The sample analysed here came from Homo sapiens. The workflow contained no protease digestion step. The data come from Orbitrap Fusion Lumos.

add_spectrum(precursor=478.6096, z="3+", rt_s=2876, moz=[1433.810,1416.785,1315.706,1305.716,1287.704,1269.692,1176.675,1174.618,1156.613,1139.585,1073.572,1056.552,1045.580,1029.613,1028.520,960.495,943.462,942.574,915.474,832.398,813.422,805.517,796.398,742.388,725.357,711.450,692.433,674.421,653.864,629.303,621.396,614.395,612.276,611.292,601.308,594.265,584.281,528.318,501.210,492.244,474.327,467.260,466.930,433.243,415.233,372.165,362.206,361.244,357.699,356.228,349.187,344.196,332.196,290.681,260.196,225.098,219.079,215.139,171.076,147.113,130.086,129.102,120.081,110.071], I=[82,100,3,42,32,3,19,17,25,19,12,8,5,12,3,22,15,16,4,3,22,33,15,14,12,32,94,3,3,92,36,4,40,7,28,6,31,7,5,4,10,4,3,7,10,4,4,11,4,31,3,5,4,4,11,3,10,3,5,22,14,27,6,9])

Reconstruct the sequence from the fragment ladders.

Converting the precursor at m/z 478.6096 (3+) to neutral mass gives 1432.807 Da.

Starting from water plus a proton (19.018), the y series reads from the C-terminus:
y1 147.113: +128.095 = K
y2 260.196: +113.083 = L/I
y3 361.244: +101.048 = T
y4 474.327: +113.083 = L/I
y5 621.396: +147.069 = F
y6 692.433: +71.037 = A
y7 805.517: +113.084 = L/I
y8 942.574: +137.057 = H
y9 1029.613: +87.039 = S
y10 1176.675: +147.062 = F
y11 1305.716: +129.041 = E
Mass difference, last y ion to MH+: 128.10 = K

b series, N-terminal residue first, counted from a proton (1.007):
b(n) 492.244: +491.237 = an open gap
b(n) 629.303: +137.059 = H
b(n) 742.388: +113.085 = L/I
b(n) 813.422: +71.034 = A
b(n) 960.495: +147.073 = F
b(n) 1073.572: +113.077 = L/I
b(n) 1174.618: +101.046 = T
b(n) 1287.704: +113.086 = L/I
From the last b ion up to MH+ less water: 128.10 = K

Matched to KEFSHIAFLTIK, 1432.808 Da calc. Telling L from I takes more than these masses.

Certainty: secure
Peak labels:
110.07  imm. H
120.08  imm. F
129.10  y1-H2O
130.09  y1-NH3
147.11  y1
215.14  internal LT
225.10  internal SH
260.20  y2
332.20  internal IAF
344.20  internal FLT-H2O
361.24  y3
362.21  internal FLT
372.17  internal FSH
433.24  internal AFLT
474.33  y4
492.24  b4
501.21  internal EFSH
601.31  a5
611.29  b5-H2O
612.28  b5-NH3
621.40  y5
629.30  b5
674.42  y6-H2O
692.43  y6
725.36  b6-NH3
742.39  b6
796.40  b7-NH3
805.52  y7
813.42  b7
942.57  y8
943.46  b8-NH3
960.50  b8
1029.61  y9
1045.58  a9
1056.55  b9-NH3
1073.57  b9
1156.61  b10-H2O
1174.62  b10
1176.68  y10
1269.69  b11-H2O
1287.70  b11
1305.72  y11
1433.81  precursor